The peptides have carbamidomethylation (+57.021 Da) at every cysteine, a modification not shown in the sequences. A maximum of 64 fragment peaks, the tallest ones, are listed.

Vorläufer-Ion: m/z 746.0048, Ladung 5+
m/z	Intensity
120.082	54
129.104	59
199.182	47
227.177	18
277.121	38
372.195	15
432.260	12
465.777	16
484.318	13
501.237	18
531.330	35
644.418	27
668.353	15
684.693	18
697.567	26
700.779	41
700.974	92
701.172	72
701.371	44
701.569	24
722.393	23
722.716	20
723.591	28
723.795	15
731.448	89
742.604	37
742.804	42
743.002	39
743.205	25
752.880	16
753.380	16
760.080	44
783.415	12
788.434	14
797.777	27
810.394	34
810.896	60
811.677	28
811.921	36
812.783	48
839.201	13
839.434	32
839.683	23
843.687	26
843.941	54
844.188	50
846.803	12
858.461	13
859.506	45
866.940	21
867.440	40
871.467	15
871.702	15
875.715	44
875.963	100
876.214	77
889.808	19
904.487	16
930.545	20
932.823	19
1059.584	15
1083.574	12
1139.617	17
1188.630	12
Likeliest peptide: LLKELEQNANHPHRIEIQNIFEEAQSLVREK (0.90)
Formula: C163H265N49O51 | Precursor error: +6.1 ppm | Explained intensity: 40% | Bonds covered: 14 of 30 | Organism: Homo sapiens | Measured neutral mass: 3724.988 Da
Assigned peaks:
  432.26 y3
  531.33 y4
  644.42 y5
  731.45 y6
  859.51 y7
  930.55 y8
  465.78 y8++
  1059.58 y9
  1188.63 y10
  668.35 y11++
  812.78 y20+++
  858.46 y21+++
  227.18 b2
  484.32 b4
  1139.62 b19++
  760.08 b19+++
  797.78 b20+++
  846.80 b21+++
  889.81 b22+++
  932.82 b23+++
  129.10 y1-H2O
  199.18 a2
  742.60 p-NH3^5
  120.08 immonium F
  742.80 p-NH3^5 13C
  743.00 p-NH3^5 13C2
  743.21 p-NH3^5 13C3

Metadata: Source organism: Homo sapiens. The digestion used trypsin. Fragmentation type: HCD.